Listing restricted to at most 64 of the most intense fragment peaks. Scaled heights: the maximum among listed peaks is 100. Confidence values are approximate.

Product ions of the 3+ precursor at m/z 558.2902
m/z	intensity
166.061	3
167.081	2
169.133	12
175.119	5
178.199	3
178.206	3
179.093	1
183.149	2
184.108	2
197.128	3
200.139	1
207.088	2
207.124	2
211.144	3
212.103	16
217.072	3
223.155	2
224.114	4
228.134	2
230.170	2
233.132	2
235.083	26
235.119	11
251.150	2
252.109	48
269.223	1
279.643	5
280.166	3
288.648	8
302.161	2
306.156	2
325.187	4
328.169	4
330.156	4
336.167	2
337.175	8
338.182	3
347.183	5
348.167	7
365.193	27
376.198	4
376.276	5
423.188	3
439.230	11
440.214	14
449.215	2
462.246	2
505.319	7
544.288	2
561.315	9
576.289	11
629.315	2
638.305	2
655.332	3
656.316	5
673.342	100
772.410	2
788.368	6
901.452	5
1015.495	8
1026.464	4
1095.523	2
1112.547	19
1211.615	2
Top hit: NHLPVPNLDPHTYR
Confidence: very high, 99%
Intensity explained: 87%; From protein: Sulfite oxidase, mitochondrial (Suox, Q8R086); Location: 219-232; Protein's organism: Mus musculus; Precursor neutral mass: 1671.849 Da
Fragment annotation: {"PV-CO internal": 169.133, "y1": 175.119, "LP-CO internal": 183.149, "PN-CO internal": 184.108, "PV internal": 197.128, "NL-CO internal": 200.139, "PH-CO internal": 207.124, "LP internal": 211.144, "PN internal": 212.103, "HL-CO internal": 223.155, "a2": 224.114, "NL internal": 228.134, "b2-NH3": 235.083, "PH internal": 235.119, "HL internal": 251.150, "b2": 252.109, "y4-H2O++": 279.643, "y4++": 288.648, "PNL internal": 325.187, "y5-H2O++": 328.169, "PHT internal": 336.167, "y5++": 337.175, "y2": 338.182, "b3-H2O": 347.183, "b3-NH3": 348.167, "b3": 365.193, "y3": 439.230, "PNLD internal": 440.214, "b4": 462.246, "b5-NH3": 544.288, "b5": 561.315, "y4": 576.289, "y5-H2O": 655.332, "y5-NH3": 656.316, "y5": 673.342, "b7": 772.410, "y6": 788.368, "y7": 901.452, "y8": 1015.495, "y9-NH3": 1095.523, "y9": 1112.547, "y10": 1211.615}

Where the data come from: Sampled organism(s): Mus musculus. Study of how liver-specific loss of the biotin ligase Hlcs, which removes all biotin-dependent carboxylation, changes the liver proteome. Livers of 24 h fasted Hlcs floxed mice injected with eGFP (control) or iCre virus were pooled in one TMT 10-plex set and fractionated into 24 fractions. Sample conditions: run type: fraction series; material: liver; genotype: Hlcs floxed; time: 24 h fasted; tmt mix: eGFP-injected control and iCre-injected Hlcs liver knockout; fraction: 21. Protease: trypsin. Instrument and fragmentation method: Orbitrap Fusion Lumos, HCD.